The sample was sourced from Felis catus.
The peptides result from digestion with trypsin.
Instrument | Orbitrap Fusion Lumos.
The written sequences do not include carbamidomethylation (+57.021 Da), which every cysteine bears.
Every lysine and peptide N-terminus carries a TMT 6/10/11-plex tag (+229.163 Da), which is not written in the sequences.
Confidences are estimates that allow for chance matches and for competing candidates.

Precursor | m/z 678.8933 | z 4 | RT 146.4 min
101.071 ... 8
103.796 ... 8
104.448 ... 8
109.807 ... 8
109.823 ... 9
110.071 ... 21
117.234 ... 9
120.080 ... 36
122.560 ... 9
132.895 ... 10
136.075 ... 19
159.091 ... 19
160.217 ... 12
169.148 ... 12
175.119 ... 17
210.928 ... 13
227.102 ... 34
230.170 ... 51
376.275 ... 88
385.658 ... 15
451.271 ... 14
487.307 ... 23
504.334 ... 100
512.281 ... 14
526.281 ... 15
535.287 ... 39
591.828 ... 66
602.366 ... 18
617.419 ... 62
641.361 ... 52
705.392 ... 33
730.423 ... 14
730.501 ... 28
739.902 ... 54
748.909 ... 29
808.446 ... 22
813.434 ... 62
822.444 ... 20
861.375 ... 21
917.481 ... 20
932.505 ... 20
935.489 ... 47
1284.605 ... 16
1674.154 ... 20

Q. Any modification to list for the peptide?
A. No modification to report.

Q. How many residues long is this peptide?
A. 19 residues long.

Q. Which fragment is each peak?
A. 376.275 y1 +K, 504.334 y2 +Q, 617.419 y3 +I, 730.501 y4 +I, 932.505 b6, 535.287 b7^2+ +H, 591.828 b8^2+ +L, 641.361 b9^2+ +V, 705.392 b10^2+ +Q, 748.909 b11^2+ +S, 822.444 b12^2+ +F, 935.489 b14^2+ +PE, 487.307 y2-17, 526.281 b7-18^2+, 739.902 b11-18^2+, 227.102 internal PE, 101.071 imm(Q), 110.071 imm(H), 120.080 imm(F), 230.170 intact tag

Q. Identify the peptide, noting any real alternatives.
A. {"CTIQVTHLVQSFPEIIIQK": 0.99}

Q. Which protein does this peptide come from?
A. Platelet endothelial cell adhesion molecule (PECAM1, A0ABI7ZV61), residues 256 to 274.